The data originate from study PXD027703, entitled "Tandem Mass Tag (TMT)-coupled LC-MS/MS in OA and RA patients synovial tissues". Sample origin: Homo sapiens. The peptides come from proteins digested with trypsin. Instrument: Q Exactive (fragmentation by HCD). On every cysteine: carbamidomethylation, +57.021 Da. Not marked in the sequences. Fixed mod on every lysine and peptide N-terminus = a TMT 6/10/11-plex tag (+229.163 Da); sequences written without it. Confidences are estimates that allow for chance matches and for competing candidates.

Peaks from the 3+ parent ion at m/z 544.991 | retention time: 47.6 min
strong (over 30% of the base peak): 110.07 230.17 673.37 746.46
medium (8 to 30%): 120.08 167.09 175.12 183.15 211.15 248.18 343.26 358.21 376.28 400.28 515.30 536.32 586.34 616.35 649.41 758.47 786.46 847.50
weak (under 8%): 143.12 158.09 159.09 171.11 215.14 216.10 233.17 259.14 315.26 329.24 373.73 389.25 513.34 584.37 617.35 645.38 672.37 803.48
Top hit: LSDAGITPLFLTR
Probability: 99%
Alternatives: n/a
Modified residues: only the fixed ones; Monoisotopic mass: 1631.9449 Da; Matched intensity: 69%; Protein match: Collagen alpha-3(VI) chain (COL6A3, P12111); Protein's organism: Homo sapiens
Fragment matches: 120.08: imm(F), 143.12: int(GI-CO), 158.09: y1-NH3, 171.11: int(GI), 175.12: y1, 183.15: int(PL-CO), 211.15: int(PL), 215.14: int(IT), 230.17: intact tag, 259.14: y2-NH3, 315.26: a1, 343.26: b1, 358.21: int(PLF), 373.73: y6 2+, 389.25: y3, 536.32: y4, 616.35: b4, 645.38: a5, 649.41: y5, 673.37: b5, 746.46: y6, 758.47: a6, 786.46: b6, 847.50: y7